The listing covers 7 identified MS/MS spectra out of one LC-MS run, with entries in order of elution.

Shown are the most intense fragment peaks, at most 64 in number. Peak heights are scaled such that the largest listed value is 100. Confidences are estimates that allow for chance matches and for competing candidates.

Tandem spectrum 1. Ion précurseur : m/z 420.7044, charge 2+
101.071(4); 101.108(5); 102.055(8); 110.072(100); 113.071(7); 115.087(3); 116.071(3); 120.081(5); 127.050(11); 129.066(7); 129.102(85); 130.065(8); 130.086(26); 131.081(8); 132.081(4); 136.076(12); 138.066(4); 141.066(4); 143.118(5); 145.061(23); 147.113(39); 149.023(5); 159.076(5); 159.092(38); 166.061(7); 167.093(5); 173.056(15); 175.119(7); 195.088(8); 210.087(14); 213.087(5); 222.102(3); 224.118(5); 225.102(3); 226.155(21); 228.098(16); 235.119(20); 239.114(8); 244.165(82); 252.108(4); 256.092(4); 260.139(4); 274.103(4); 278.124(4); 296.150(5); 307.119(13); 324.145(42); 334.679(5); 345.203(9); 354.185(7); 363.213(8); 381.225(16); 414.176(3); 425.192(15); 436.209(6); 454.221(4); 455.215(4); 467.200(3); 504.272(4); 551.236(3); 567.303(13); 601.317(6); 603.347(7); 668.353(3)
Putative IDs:
- DGTWHPK | 98%
Modified residues: none
Precursor mass error: +2.0 ppm
Bond coverage: 5 of 6
Order taken from the database: D1-G2
Matched peaks: {"101.108": "imm(K)", "110.072": "imm(H)", "129.102": "y1-H2O", "130.086": "y1-NH3", "131.081": "internal-GT-CO", "141.066": "internal-GT-H2O", "145.061": "a2", "147.113": "y1", "159.076": "internal-GT", "159.092": "imm(W)", "173.056": "b2", "226.155": "y2-H2O", "235.119": "internal-HP", "244.165": "y2", "256.092": "b3-H2O", "274.103": "b3", "296.150": "internal-WH-CO", "324.145": "internal-WH", "334.679": "y5^2+", "354.185": "y6-H2O^2+", "363.213": "y3-H2O", "381.225": "y3", "425.192": "internal-TWH", "567.303": "y4", "668.353": "y5"}

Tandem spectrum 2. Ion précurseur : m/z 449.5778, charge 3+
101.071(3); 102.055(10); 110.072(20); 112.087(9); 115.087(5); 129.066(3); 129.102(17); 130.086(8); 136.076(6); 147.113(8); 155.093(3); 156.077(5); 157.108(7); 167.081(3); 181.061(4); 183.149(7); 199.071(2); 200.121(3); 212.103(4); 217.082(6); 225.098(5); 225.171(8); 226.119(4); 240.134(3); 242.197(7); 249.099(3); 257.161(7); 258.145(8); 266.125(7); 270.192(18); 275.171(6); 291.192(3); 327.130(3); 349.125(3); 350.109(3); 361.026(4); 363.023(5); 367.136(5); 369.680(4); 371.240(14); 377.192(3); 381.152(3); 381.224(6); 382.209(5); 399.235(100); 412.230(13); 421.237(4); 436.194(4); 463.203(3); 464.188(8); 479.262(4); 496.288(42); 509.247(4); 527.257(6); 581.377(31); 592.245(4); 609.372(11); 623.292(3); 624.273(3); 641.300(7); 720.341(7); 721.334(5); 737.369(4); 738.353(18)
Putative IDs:
- RIEPIPDNHQK | 98%
Modified residues: none
Precursor mass error: +1.0 ppm
Bond coverage: 8 of 10
Order taken from the database: R1-I2, D7-N8
Matched peaks: {"101.071": "imm(Q)", "102.055": "imm(E)", "110.072": "imm(H)", "112.087": "imm(R-NH3)", "129.102": "y1-H2O", "130.086": "y1-NH3", "147.113": "y1", "200.121": "b3^2+", "240.134": "b4-NH3^2+", "242.197": "a2", "257.161": "y2-H2O", "258.145": "y2-NH3", "266.125": "internal-HQ", "270.192": "b2", "275.171": "y2", "327.130": "internal-PDN", "367.136": "internal-DNH", "369.680": "y6^2+", "371.240": "a3", "381.224": "b3-H2O", "382.209": "b3-NH3", "399.235": "b3", "412.230": "y3", "464.188": "internal-PDNH", "479.262": "b4-NH3", "496.288": "b4", "509.247": "y4-NH3", "581.377": "a5", "592.245": "internal-PDNHQ", "609.372": "b5", "623.292": "y5-H2O", "624.273": "y5-NH3", "641.300": "y5", "720.341": "y6-H2O", "738.353": "y6"}

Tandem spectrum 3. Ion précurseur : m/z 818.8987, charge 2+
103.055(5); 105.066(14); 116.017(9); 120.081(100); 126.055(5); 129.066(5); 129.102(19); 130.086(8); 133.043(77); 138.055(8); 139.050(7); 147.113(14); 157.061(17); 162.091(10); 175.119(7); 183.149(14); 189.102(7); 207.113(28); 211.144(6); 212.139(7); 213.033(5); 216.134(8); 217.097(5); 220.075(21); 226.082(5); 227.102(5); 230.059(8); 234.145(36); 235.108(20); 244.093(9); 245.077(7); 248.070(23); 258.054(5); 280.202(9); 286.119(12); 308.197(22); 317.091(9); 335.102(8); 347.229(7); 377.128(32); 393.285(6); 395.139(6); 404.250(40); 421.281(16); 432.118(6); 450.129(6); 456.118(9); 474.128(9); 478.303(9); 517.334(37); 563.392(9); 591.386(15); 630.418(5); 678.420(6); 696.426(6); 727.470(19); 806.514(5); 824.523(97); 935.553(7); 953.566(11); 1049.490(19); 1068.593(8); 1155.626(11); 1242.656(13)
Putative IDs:
- FSC[+57.0215]SSDEPPILGLSK | 99%
Modified residues: carbamidomethylation on C3
Precursor mass error: +0.9 ppm
Bond coverage: 13 of 14
Order taken from the database: F1-S2
Matched peaks: {"120.081": "imm(F)", "129.102": "y1-H2O", "130.086": "y1-NH3", "133.043": "imm(C(cam))", "147.113": "y1", "183.149": "internal-PI-CO", "207.113": "a2", "211.144": "internal-PI", "216.134": "y2-H2O", "217.097": "b2-H2O", "220.075": "internal-SC[+57.0215]-CO", "227.102": "internal-EP", "230.059": "internal-SC[+57.0215]-H2O", "234.145": "y2", "235.108": "b2", "245.077": "internal-DE", "248.070": "internal-SC[+57.0215]", "308.197": "internal-PPI", "317.091": "internal-SC[+57.0215]S-H2O", "335.102": "internal-SC[+57.0215]S", "347.229": "y3", "377.128": "b3-H2O", "395.139": "b3", "404.250": "y4", "421.281": "internal-PPIL", "450.129": "internal-C[+57.0215]SSD", "478.303": "internal-PPILG", "517.334": "y5", "591.386": "internal-PPILGL", "630.418": "y6", "727.470": "y7", "806.514": "y8-H2O", "824.523": "y8", "935.553": "y9-H2O", "953.566": "y9", "1068.593": "y10", "1155.626": "y11", "1242.656": "y12"}

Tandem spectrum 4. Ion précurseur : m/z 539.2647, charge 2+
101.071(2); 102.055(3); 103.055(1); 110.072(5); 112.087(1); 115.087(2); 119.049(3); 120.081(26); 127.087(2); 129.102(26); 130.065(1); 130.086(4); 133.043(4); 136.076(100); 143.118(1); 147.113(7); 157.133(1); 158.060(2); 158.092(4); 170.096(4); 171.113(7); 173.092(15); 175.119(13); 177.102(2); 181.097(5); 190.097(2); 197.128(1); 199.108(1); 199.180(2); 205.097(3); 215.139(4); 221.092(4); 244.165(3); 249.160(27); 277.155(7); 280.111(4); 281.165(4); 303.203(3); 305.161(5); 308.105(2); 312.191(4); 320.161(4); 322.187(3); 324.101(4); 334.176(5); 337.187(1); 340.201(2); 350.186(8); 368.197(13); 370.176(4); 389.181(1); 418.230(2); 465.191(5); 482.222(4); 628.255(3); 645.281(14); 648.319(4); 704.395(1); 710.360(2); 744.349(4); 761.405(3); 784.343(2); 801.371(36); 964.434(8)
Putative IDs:
- LYGVYC[+57.0215]FR | 99%
Modified residues: carbamidomethylation on C6
Precursor mass error: +3.3 ppm
Bond coverage: 7 of 7
Order taken from the database: none
Matched peaks: {"112.087": "imm(R-NH3)", "120.081": "imm(F)", "133.043": "imm(C(cam))", "136.076": "imm(Y)", "158.092": "y1-NH3", "175.119": "y1", "221.092": "internal-YG", "249.160": "a2", "277.155": "b2", "280.111": "internal-C[+57.0215]F-CO", "305.161": "y2-NH3", "308.105": "internal-C[+57.0215]F", "320.161": "internal-YGV", "322.187": "y2", "324.101": "internal-YC[+57.0215]", "334.176": "b3", "465.191": "y3-NH3", "482.222": "y3", "628.255": "y4-NH3", "645.281": "y4", "744.349": "y5", "784.343": "y6-NH3", "801.371": "y6", "964.434": "y7"}
Apparently also in the isolation window: FGLLTEDGVK/2 at m/z 539.79, with y1 147.113, b2 205.097, y3 303.203, y4 418.230, y6 648.319, y7 761.405

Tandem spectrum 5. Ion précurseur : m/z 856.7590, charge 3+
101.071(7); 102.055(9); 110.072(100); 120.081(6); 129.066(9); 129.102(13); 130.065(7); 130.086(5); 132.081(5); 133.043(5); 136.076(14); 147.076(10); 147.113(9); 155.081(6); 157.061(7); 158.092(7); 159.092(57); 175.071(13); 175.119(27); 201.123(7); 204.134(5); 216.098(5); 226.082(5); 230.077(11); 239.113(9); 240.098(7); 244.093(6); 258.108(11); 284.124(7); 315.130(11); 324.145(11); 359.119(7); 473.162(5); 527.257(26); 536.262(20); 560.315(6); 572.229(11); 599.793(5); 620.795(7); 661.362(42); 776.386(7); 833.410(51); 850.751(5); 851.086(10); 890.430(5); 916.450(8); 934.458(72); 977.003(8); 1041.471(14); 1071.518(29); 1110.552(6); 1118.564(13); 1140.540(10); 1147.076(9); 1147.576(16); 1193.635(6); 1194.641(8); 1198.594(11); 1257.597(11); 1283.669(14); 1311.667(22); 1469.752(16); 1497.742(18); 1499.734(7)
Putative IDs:
- SSTGPGEQLRNALWHTGDTASQVR | 99%
Modified residues: none
Precursor mass error: +2.9 ppm
Bond coverage: 13 of 23
Order taken from the database: P5-E7, Q8-A12, A20-V23
Matched peaks: {"101.071": "imm(Q)", "102.055": "imm(E)", "110.072": "imm(H)", "147.076": "a2", "155.081": "internal-GP", "157.061": "b2-H2O", "158.092": "y1-NH3", "159.092": "imm(W)", "175.071": "b2", "175.119": "y1", "216.098": "internal-SQ", "239.113": "internal-HT", "258.108": "b3-H2O", "284.124": "internal-PGE", "315.130": "b4-H2O", "324.145": "internal-WH", "527.257": "y10-H2O^2+", "536.262": "y10^2+", "560.315": "y5", "599.793": "b12^2+", "661.362": "y6", "776.386": "y7", "833.410": "y8", "850.751": "prec-H2O^3+", "851.086": "prec-NH3^3+", "916.450": "y9-H2O", "934.458": "y9", "977.003": "y17^2+", "1071.518": "y10", "1118.564": "y20^2+", "1147.076": "y21^2+", "1147.576": "y21^2+ 13C", "1257.597": "y11", "1283.669": "a13", "1311.667": "b13", "1469.752": "a14", "1497.742": "b14"}

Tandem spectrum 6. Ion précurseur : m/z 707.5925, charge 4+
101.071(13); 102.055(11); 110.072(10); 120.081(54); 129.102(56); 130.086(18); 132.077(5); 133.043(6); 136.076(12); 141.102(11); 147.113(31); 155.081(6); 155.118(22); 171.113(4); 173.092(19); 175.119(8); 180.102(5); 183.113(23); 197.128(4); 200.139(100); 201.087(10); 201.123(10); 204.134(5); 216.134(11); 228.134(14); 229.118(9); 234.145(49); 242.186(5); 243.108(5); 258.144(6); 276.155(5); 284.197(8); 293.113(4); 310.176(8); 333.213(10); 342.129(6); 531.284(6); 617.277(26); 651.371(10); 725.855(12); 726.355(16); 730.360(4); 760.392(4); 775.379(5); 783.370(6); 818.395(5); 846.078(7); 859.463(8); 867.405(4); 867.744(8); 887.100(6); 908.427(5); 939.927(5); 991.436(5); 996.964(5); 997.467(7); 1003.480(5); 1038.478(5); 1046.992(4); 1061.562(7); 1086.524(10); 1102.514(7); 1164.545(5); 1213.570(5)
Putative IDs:
- NIM[+15.9949]EVLRGDFADAGNRDNTFNQVSK | 90%
Modified residues: oxidation on M3
Precursor mass error: +1.9 ppm
Bond coverage: 8 of 24
Order taken from the database: N1-I2, V5-A11, A13-Q22
Matched peaks: {"101.071": "imm(Q)", "102.055": "imm(E)", "120.081": "imm(F)", "129.102": "y1-H2O", "130.086": "y1-NH3", "147.113": "y1", "200.139": "a2", "201.123": "internal-EV-CO", "216.134": "y2-H2O", "228.134": "b2", "229.118": "internal-EV", "234.145": "y2", "243.108": "internal-NQ", "333.213": "y3", "725.855": "y13^2+", "726.355": "y13^2+ 13C", "775.379": "y21^3+", "783.370": "y14^2+", "818.395": "y22^3+", "867.405": "y23^3+", "867.744": "y23^3+ 13C"}

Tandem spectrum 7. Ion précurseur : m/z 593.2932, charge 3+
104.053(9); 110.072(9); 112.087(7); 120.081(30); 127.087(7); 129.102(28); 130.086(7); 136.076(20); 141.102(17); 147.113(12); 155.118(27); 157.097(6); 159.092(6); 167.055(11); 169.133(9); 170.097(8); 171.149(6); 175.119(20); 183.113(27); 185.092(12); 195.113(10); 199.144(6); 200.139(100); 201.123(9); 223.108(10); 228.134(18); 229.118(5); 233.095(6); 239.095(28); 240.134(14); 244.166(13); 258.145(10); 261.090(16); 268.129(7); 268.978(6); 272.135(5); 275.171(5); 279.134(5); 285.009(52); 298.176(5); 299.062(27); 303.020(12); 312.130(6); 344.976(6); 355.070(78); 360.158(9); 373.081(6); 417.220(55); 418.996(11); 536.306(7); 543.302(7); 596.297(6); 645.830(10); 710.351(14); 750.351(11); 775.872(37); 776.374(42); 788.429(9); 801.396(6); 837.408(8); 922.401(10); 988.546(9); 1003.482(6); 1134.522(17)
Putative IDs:
- NIMEVLRGDFADAGNR | 99%
Modified residues: none
Precursor mass error: +0.0 ppm
Bond coverage: 8 of 15
Order taken from the database: N1-I2, L6-R7, G8-D9, F10-D12, A13-N15
Matched peaks: {"104.053": "imm(M)", "112.087": "imm(R-NH3)", "120.081": "imm(F)", "175.119": "y1", "200.139": "a2", "228.134": "b2", "272.135": "y2-NH3", "360.158": "internal-MEV", "417.220": "y4", "596.297": "y11^2+", "645.830": "y12^2+", "710.351": "y13^2+", "750.351": "y7", "775.872": "y14^2+", "776.374": "y14^2+ 13C", "922.401": "y9"}

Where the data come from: Source species: Equus caballus. Protease for the digest: trypsin. Tandem mass spectra were obtained on Q Exactive.